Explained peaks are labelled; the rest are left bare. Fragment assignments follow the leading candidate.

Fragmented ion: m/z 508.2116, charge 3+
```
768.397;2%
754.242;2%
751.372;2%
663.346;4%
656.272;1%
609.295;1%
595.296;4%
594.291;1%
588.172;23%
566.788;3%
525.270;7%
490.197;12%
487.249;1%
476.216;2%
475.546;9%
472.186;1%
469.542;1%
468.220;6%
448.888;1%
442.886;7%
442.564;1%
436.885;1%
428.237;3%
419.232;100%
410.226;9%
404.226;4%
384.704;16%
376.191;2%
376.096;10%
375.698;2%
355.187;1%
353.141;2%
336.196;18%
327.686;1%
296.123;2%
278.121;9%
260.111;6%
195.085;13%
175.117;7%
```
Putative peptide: not identified
Measured neutral mass: 1521.613 Da

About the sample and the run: Species of origin: Homo sapiens. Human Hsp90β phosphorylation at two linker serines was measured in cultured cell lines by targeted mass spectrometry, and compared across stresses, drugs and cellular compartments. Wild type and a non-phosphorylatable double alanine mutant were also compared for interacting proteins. The mass spectrometer used for acquisition was Orbitrap Fusion.